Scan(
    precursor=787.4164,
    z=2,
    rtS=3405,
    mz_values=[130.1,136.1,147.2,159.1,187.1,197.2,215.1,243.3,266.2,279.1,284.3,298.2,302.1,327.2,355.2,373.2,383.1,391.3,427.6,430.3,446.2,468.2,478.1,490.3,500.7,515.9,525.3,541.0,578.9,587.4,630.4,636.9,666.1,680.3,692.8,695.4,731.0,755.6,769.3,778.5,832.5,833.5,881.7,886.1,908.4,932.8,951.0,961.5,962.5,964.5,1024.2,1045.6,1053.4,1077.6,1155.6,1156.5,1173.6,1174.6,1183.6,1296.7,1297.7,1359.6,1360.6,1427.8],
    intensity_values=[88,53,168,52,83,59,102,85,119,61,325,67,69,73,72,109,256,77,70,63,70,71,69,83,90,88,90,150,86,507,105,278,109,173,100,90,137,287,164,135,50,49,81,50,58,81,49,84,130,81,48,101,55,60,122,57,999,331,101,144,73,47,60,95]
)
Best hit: LTSVPDEGREVLMK (prob. 0.99)
Modified residues: none
Calculated monoisotopic mass: 1572.8181 Da
Explained intensity: 59%
From protein: Apolipoprotein Bb, tandem duplicate 1 isoform X1 (apobb.1, A0A8M2B7H0)
Taxon: Danio rerio
Measured neutral mass: 1572.818 Da
Stretches of unproven order: P5-D6, G8-E10
Peak identities:
130.1  y1-NH3
147.2  y1
187.1  a2
197.2  b2-H2O
215.1  b2
284.3  b3-H2O
302.1  b3
373.2  a4 or y3-H2O
383.1  b4-H2O
391.3  y3
490.3  y4
587.4  y10++
636.9  y11++
680.3  y12++
731.0  y13++
778.5  prec-H2O++
832.5  y7
961.5  y8
1155.6  y10-H2O or a11
1173.6  y10
1174.6  y10 isotope
1183.6  b11
1296.7  b12
1297.7  b12 isotope
1359.6  y12
1427.8  b13

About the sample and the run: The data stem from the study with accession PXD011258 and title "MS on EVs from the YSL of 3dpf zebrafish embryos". Taxonomy: Danio rerio. Recorded for this sample: material: extracellular vesicles. Proteolysis was carried out with trypsin. Mass spectrometer LTQ Orbitrap, fragmentation HCD. Fragments were measured at unit resolution, so match them within 0.5 m/z.